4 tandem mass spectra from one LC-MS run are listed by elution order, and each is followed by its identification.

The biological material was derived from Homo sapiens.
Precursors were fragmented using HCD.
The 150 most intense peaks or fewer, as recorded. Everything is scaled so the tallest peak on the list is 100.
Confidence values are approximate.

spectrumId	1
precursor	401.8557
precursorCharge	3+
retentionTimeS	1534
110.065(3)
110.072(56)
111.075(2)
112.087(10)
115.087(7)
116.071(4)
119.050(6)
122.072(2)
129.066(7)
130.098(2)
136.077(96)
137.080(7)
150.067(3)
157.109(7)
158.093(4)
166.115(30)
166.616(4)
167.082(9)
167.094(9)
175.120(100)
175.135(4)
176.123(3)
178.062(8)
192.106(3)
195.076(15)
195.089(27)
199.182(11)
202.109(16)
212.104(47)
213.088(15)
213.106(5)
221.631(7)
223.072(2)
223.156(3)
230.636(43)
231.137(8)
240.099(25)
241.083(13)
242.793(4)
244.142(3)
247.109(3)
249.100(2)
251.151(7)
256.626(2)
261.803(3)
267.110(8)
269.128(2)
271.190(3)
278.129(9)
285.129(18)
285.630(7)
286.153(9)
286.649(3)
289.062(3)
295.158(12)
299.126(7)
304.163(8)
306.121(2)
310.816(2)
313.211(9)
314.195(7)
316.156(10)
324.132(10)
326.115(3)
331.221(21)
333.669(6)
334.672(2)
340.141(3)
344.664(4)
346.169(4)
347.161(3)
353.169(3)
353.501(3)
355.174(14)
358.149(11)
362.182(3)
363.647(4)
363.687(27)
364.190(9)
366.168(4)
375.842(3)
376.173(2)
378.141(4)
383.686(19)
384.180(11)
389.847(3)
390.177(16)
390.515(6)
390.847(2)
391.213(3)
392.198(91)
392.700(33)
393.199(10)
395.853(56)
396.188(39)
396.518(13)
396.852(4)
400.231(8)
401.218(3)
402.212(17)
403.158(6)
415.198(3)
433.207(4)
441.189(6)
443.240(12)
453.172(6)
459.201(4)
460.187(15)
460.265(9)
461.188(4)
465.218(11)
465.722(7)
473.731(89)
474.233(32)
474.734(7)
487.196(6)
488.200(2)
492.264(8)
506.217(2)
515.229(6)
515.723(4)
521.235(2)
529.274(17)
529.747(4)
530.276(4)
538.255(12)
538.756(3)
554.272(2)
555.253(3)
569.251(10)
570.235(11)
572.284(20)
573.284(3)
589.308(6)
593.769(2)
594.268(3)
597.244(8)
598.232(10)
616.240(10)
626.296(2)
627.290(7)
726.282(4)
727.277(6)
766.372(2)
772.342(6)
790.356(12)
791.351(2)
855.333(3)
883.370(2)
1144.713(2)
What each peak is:
ion	m/z
y1	175.120
y2	331.221
y2++	166.115
y3	460.265
y3++	230.636
y4	589.308
y4++	295.158
y5++	363.687
y6++	392.198
y6+++	261.803
y7++	473.731
y7+++	316.156
y8++	538.255
b8++	515.229
y1-H2O	157.109
y1-NH3	158.093
y2-H2O	313.211
y2-NH3	314.195
y3-NH3	443.240
y3-H2O++	221.631
y4-NH3	572.284
y4-H2O++	286.153
y5-NH3++	355.174
y6-NH3++	383.686
y7-NH3++	465.218
b2-H2O	240.099
b2-NH3	241.083
b4-H2O	460.187
b5-H2O	597.244
b5-NH3	598.232
b5-H2O++	299.126
b6-H2O	726.282
b6-NH3	727.277
b6-H2O++	363.647
b7-H2O	855.333
b8-H2O++	506.217
precursor-H2O+++	395.853
internal-GH-CO	167.094
internal-GH	195.089
internal-HE-H2O	249.100
internal-HE	267.110
internal-GHE-H2O	306.121
internal-GHE	324.132
internal-EER	415.198
internal-GHEE	453.172
internal-EYGH	487.196
imm. H	110.072
imm. R-NH3	112.087
imm. Y	136.077
imm. H M+1	111.075
imm. Y M+1	137.080
y2++ M+1	166.616
y1 M+1	176.123
y3++ M+1	231.137
y5++ M+1	364.190
y6++ M+1	392.700
y6++ M+2	393.199
precursor-H2O+++ M+1	396.188
b4-H2O M+1	461.188
y7-NH3++ M+1	465.722
y7++ M+1	474.233
y7++ M+2	474.734
internal-EYGH M+1	488.200
y8++ M+1	538.756
y4-NH3 M+1	573.284
ID: QEYGHEERR [0.99]
Chemical formula: C49H74N18O18; Error: +2.0 ppm; Cleavages seen: 8 of 8; Organism: Homo sapiens

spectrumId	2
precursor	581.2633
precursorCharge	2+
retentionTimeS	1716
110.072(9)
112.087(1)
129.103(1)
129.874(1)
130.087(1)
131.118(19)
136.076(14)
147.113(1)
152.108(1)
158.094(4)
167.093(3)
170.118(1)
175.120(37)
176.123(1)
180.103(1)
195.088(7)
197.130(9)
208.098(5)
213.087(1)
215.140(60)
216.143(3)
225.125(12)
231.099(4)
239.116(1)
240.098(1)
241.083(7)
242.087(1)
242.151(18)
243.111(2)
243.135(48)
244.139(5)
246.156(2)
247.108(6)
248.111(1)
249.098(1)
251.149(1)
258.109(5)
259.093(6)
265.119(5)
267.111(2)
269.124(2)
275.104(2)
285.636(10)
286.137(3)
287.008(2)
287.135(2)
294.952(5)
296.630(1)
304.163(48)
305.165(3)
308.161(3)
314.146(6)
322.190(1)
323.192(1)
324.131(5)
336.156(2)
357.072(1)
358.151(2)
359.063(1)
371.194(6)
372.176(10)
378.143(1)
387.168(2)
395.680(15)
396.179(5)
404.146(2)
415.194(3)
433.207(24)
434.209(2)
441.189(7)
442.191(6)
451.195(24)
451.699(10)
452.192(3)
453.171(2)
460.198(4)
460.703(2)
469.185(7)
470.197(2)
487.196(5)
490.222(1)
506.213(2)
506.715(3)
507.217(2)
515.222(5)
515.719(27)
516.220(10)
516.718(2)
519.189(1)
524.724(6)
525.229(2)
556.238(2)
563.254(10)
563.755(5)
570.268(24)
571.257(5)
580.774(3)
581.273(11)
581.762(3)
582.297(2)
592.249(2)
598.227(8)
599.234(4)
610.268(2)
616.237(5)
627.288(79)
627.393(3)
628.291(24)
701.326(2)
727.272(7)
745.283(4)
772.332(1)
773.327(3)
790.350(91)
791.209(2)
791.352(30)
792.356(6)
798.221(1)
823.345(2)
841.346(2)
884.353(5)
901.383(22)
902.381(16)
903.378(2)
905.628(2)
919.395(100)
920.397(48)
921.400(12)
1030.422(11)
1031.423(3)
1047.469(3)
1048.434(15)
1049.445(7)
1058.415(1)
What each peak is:
ion	m/z
y1	175.120
y2	304.163
y3	433.207
y4	570.268
y4++	285.636
y5	627.288
y5++	314.146
y6	790.350
y6++	395.680
y7	919.395
y7++	460.198
y8	1048.434
y8++	524.724
b2	243.135
b3	372.176
y1-NH3	158.094
y2-NH3	287.135
y3-H2O	415.194
y6-H2O	772.332
y6-NH3	773.327
y6-NH3++	387.168
y7-H2O	901.383
y7-H2O++	451.195
y8-H2O	1030.422
y8-H2O++	515.719
b2-H2O	225.125
b7-NH3	841.346
a2	215.140
internal-GH-CO	167.093
internal-GH	195.088
internal-Q[Deamidated]E-CO	231.099
internal-HE-CO	239.116
internal-Q[Deamidated]E-H2O	241.083
internal-HE-H2O	249.098
internal-Q[Deamidated]E	259.093
internal-HE	267.111
internal-GHE	324.131
internal-YGH	358.151
internal-GHEE	453.171
internal-EYGH	487.196
imm. H	110.072
imm. R-NH3	112.087
imm. Y	136.076
y1 M+1	176.123
a2 M+1	216.143
internal-Q[Deamidated]E-H2O M+1	242.087
b2 M+1	244.139
y4++ M+1	286.137
y2 M+1	305.165
y6++ M+1	396.179
y3 M+1	434.209
y7-H2O++ M+1	451.699
y7++ M+1	460.703
y8-H2O++ M+1	516.220
y8-H2O++ M+2	516.718
y8++ M+1	525.229
y5 M+1	628.291
y6 M+1	791.352
y6 M+2	792.356
y7-H2O M+1	902.381
y7-H2O M+2	903.378
y7 M+1	920.397
y7 M+2	921.400
y8-H2O M+1	1031.423
y8 M+1	1049.445
ID: LQ[Deamidated]EYGHEER [0.99]
Chemical formula: C49H72N14O19; Error: +1.9 ppm; Cleavages seen: 8 of 8; Organism: Homo sapiens

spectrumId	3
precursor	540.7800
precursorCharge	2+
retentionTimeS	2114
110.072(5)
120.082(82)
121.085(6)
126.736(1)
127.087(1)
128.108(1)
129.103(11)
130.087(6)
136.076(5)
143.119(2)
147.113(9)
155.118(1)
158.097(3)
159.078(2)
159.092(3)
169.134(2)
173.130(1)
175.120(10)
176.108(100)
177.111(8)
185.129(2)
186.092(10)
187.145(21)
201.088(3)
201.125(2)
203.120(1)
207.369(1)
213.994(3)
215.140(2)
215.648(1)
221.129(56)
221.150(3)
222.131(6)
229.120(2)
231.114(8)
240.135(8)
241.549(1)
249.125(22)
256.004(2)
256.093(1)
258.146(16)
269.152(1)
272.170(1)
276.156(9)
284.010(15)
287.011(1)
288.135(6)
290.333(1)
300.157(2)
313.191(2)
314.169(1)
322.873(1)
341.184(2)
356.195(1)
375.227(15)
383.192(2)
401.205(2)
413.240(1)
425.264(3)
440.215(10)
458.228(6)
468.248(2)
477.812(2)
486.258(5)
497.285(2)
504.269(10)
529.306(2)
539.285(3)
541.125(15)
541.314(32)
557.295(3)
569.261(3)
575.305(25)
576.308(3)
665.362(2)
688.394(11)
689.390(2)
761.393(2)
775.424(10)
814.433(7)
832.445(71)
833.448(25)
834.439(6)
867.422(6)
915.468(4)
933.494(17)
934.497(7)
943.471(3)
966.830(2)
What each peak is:
ion	m/z
y1	147.113
y2	276.156
y3	375.227
y4	504.269
y5	575.305
y6	688.394
y7	775.424
y8	832.445
y9	933.494
b2	249.125
y1-H2O	129.103
y1-NH3	130.087
y2-H2O	258.146
y4-H2O	486.258
y5-H2O	557.295
y8-H2O	814.433
b2-H2O	231.114
b3-H2O	288.135
a2	221.129
internal-TG	159.078
internal-SL-CO	173.130
internal-LA	185.129
internal-AE	201.088
internal-SL	201.125
internal-EV	229.120
internal-AEV	300.157
internal-SLAE	401.205
internal-LAEV	413.240
imm. F	120.082
imm. F M+1	121.085
a2 M+1	222.131
y5 M+1	576.308
y8 M+1	833.448
y9 M+1	934.497
ID: FTGSLAEVEK [0.90]
Chemical formula: C48H77N11O17; Error: -4.1 ppm; Cleavages seen: 9 of 9; Organism: Homo sapiens

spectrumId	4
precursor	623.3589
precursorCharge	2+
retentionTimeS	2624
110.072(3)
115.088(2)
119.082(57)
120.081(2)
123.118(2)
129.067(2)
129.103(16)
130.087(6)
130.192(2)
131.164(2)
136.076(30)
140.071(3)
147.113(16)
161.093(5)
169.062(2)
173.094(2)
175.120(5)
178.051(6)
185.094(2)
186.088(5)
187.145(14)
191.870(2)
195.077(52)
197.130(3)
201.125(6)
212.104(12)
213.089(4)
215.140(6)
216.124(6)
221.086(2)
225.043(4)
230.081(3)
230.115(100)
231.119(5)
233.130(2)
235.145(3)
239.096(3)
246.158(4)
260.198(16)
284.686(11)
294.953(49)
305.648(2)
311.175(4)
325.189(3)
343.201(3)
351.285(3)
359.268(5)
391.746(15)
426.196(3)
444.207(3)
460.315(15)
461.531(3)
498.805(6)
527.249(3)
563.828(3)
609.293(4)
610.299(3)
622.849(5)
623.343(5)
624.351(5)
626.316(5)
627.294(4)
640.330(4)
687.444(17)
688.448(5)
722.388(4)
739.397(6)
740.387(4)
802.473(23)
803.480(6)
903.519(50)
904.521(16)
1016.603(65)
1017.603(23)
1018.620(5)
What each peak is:
ion	m/z
y1	147.113
y2	260.198
y3	359.268
y4	460.315
y6	687.444
y7	802.473
y8	903.519
y9	1016.603
b2	230.115
b3	343.201
y1-H2O	129.103
y1-NH3	130.087
y10-H2O++	563.828
b2-H2O	212.104
b2-NH3	213.089
b3-H2O	325.189
internal-LT-CO	187.145
internal-LT-H2O	197.130
internal-TV	201.125
internal-LT	215.140
internal-DN	230.081
b2 M+1	231.119
y6 M+1	688.448
y7 M+1	803.480
y8 M+1	904.521
y9 M+1	1017.603
ID: TQLTDNLTVLK [0.99]
Chemical formula: C54H96N14O19; Error: +4.5 ppm; Cleavages seen: 8 of 10; Organism: Homo sapiens